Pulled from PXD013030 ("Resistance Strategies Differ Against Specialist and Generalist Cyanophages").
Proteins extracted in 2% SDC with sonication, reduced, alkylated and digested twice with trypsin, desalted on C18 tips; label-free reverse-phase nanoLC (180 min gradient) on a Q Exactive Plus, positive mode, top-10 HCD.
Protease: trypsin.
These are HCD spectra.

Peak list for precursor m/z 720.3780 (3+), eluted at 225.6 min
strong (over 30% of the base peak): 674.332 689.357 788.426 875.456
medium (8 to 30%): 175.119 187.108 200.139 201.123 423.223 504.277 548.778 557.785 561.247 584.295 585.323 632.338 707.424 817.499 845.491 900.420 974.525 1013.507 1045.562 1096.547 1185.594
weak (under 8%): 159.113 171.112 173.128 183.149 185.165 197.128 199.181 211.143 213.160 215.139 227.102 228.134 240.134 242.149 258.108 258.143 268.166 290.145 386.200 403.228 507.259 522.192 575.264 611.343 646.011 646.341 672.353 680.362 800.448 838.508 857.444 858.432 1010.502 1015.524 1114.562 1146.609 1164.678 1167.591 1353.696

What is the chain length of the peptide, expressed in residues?
20 residues.

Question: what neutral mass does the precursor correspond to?
Take the m/z, subtract 1.00728, multiply what remains by 3, and you get 2158.112 Da.

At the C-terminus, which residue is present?
Arginine (R).

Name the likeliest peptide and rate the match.
VGPFC(cam)IPELTAVSVGQTLDR
Estimated confidence: firm
Runners-up: none

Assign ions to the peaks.
159.113 is VS-CO internal; 171.112 is AV internal; 175.119 is y1+; 183.149 is IP-CO internal; 187.108 is VS internal; 197.128 is LT-H2O internal; 211.143 is IP internal; 215.139 is LT internal; 227.102 is PE internal; 240.134 is AVS-H2O internal; 258.143 is AVS internal; 290.145 is y2+; 386.200 is y3-NH3+; 403.228 is y3+; 504.277 is y4+; 561.247 is b5+; 611.343 is PELTAV internal; 632.338 is y5+; 646.341 is a6+; 674.332 is b6+; 689.357 is y6+; 788.426 is y7+; 857.444 is y8-H2O+; 858.432 is y8-NH3+; 875.456 is y8+; 900.420 is b8+; 974.525 is y9+; 1013.507 is b9+; 1045.562 is y10+; 1096.547 is b10-H2O+; 1114.562 is b10+; 1146.609 is y11+; 1167.591 is b11-H2O+; 1185.594 is b11+; 1353.696 is b13-H2O+

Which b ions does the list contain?
b5, b6, b8, b9, b10 and b11.

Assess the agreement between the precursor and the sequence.
theoretical_mz=720.3770; error=+1.4 ppm.